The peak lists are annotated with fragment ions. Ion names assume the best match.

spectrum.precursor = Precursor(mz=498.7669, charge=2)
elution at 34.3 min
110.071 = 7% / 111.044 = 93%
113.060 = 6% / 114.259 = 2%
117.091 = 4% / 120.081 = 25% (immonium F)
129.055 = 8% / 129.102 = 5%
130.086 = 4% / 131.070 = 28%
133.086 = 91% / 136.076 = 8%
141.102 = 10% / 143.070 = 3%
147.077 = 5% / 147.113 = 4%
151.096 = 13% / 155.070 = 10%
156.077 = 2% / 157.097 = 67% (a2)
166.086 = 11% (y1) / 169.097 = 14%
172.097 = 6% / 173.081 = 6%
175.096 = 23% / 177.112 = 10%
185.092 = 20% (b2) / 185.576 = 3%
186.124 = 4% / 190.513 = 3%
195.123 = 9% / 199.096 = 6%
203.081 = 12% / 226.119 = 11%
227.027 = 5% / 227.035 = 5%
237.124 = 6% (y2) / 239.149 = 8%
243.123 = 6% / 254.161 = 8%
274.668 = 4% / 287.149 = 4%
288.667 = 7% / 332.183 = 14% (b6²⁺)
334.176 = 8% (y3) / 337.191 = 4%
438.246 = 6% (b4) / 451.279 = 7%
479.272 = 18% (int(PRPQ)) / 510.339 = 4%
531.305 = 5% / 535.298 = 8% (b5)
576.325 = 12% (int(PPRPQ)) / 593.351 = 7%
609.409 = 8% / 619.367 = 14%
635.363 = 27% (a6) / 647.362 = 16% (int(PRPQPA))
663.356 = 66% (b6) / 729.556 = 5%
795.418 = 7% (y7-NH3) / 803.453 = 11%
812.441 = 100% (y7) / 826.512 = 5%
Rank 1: SPPRPQPAF (99%)
Chemical formula: C46H69N13O12; Error: +0.4 ppm; Share of listed intensity explained: 44%; Cleavages seen: 6 of 8; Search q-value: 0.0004; Protein match: Reticulon-4 (RTN4, Q9NQC3); Protein positions: 15-23; Measured neutral mass: 995.519 Da

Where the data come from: The sample under study is from Homo sapiens. Experimental condition: material: lung tumor tissue; clinical group: non-small cell lung carcinoma; extract: MHC class I immunoprecipitation (W6/32), eluted peptides. Protease: none. The mass spectrometer was orbitrap.